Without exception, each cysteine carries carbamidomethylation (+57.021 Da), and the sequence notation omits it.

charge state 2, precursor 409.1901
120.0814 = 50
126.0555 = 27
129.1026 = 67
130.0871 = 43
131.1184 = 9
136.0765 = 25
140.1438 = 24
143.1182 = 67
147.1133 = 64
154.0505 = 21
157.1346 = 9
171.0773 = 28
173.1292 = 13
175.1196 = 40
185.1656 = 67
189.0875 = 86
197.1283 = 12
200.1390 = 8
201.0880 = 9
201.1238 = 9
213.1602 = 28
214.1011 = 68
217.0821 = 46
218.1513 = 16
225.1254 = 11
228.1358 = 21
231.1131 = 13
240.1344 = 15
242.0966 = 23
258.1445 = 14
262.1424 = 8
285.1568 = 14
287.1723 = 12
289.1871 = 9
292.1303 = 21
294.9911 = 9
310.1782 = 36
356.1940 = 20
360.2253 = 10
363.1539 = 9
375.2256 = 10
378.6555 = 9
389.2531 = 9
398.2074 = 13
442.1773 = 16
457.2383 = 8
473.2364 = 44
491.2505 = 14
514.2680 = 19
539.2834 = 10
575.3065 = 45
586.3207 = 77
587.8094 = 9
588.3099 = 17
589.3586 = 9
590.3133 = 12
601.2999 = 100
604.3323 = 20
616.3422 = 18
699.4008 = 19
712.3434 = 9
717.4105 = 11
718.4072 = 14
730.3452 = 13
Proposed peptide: SESGFYK
Reliability: 99%
Modifications: none; Formula: C37H52N8O13; Precursor mass error: +0.3 ppm; Share of listed intensity explained: 35%
Peak labels: {"601.2999": "y5", "189.0875": "a2", "129.1026": "y1-H2O", "147.1133": "y1", "120.0814": "imm(F)", "217.0821": "b2", "130.0871": "y1-NH3", "310.1782": "y2", "136.0765": "imm(Y)", "292.1303": "int. SGF", "514.2680": "y4", "730.3452": "y6"}

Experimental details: The protease used was trypsin. Acquired on LTQ Orbitrap Elite with HCD.